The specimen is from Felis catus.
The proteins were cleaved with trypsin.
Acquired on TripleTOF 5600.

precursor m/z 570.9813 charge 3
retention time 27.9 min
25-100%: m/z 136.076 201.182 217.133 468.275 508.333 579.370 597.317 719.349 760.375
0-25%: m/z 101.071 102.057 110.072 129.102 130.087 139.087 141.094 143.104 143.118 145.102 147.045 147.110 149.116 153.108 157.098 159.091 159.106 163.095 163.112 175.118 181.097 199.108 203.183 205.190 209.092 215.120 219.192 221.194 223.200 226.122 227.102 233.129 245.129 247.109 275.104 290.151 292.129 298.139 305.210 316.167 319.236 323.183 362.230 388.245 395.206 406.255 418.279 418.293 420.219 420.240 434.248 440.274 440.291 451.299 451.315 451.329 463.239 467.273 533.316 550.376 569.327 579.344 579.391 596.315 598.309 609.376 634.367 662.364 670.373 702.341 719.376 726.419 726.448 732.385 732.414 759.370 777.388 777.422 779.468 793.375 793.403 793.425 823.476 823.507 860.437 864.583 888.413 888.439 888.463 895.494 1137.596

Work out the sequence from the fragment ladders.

The precursor sits at m/z 570.9813 with charge 3+, so the neutral mass is 1709.922 Da.

Beginning at water plus a proton (19.018), read the y ions from the C-terminus:
y1 451.315: +432.297 = K(+304.21)
y2 508.333: +57.018 = G
y3 579.370: +71.037 = A
y4 726.448: +147.078 = F
y5 823.507: +97.059 = P
Subtracting the last y ion from MH+: 887.42 = an unread stretch

The b series goes from the N-terminus, and its starting value is a proton (1.007):
b1 468.275: +467.268 = Y with the terminal +304.21
b2 597.317: +129.042 = E
b3 760.375: +163.058 = Y
b4 888.439: +128.064 = Q

Peptide match (+304.21)-YEYQPFAGK(+304.21); calc. mass 1709.924 Da.

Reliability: confident, 99%
Ion assignments:
101.071 → imm Q
136.076 → imm Y
305.210 → tag ion
316.167 → internal-PFA
440.274 → a1
451.315 → y1
468.275 → b1
508.333 → y2
569.327 → a2
579.370 → y3
597.317 → b2
726.448 → y4
732.385 → a3
760.375 → b3
823.507 → y5
860.437 → a4
888.439 → b4